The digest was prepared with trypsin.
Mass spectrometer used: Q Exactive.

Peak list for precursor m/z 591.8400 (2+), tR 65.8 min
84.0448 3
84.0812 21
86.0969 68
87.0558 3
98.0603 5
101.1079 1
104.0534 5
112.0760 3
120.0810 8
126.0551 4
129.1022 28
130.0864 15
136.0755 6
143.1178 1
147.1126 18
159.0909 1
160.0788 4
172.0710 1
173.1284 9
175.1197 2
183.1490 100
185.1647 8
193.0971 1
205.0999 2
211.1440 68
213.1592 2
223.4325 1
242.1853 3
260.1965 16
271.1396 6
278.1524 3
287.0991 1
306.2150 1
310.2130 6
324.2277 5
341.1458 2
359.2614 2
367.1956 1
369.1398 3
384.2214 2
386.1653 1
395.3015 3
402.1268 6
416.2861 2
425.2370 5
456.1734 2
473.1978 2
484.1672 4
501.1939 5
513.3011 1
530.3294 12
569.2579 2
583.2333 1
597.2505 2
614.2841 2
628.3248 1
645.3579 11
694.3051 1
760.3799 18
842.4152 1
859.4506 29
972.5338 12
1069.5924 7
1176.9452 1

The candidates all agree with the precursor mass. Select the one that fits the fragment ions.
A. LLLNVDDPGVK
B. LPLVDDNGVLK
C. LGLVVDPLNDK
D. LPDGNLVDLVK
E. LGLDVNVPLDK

Answer B: LPLVDDNGVLK.

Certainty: almost certain, 99%
Assigned peaks:
| m/z | ion |
|---|---|
| 147.11 | y1 |
| 260.20 | y2 |
| 359.26 | y3 |
| 416.29 | y4 |
| 530.33 | y5 |
| 645.36 | y6 |
| 760.38 | y7 |
| 859.45 | y8 |
| 972.53 | y9 |
| 1069.59 | y10 |
| 211.14 | b2 |
| 324.23 | b3 |
| 129.10 | y1-H2O |
| 130.09 | y1-NH3 |
| 242.19 | y2-H2O |
| 513.30 | y5-NH3 |
| 628.32 | y6-NH3 |
| 306.22 | b3-H2O |
| 183.15 | a2 |
| 172.07 | int(NG) |
| 185.16 | int(LV-CO) |
| 213.16 | int(LV) |
| 271.14 | int(NGV) |
| 287.10 | int(DNG) |
| 310.21 | int(PLV) |
| 384.22 | int(NGVL) |
| 386.17 | int(DNGV) |
| 402.13 | int(DDNG) |
| 425.24 | int(PLVD) |
| 84.08 | immonium K-NH3 |
| 86.10 | immonium L/I |
| 87.06 | immonium N |
| 101.11 | immonium K |